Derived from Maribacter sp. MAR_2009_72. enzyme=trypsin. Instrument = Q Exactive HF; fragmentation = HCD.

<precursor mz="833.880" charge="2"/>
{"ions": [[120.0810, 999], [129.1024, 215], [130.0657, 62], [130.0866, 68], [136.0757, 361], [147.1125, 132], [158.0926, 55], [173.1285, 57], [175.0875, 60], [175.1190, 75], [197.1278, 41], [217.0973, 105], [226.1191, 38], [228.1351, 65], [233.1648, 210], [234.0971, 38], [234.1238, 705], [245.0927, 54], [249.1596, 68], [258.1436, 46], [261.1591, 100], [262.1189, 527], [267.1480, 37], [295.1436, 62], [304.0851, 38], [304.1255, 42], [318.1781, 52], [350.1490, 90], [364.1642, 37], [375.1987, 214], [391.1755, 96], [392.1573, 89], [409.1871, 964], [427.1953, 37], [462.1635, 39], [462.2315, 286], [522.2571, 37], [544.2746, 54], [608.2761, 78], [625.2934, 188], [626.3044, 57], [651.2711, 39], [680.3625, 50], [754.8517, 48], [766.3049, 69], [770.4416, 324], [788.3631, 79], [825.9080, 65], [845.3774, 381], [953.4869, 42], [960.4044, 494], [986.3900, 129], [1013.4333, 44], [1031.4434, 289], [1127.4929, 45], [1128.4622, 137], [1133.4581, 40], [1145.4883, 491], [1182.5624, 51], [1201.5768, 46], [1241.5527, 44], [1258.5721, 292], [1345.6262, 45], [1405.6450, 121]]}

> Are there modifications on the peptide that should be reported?
Yes. To report: deamidation on N7.

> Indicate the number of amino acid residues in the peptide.
Residues: 15.

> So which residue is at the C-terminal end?
K, that is, lysine.

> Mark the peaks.
120.0810  imm F
409.1871  b3
234.1238  a2
262.1189  b2
960.4044  y9
1145.4883  y11
845.3774  y8
136.0757  imm Y
1258.5721  y12
1031.4434  y10
462.2315  y5
129.1024  y1-18
375.1987  y4
625.2934  y6
1128.4622  y11-17
147.1125  y1
1405.6450  y13
261.1591  y2
391.1755  b3-18
392.1573  b3-17
788.3631  y7
608.2761  y6-17
130.0866  y1-17
228.1351  internal-IN
295.1436  internal-FF
245.0927  b2-17
318.1781  y3
1013.4333  y10-18
1241.5527  y12-17
267.1480  internal-FF-28

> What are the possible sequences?
NFFINAN(deam)GYYSGGNK
ID confidence: secure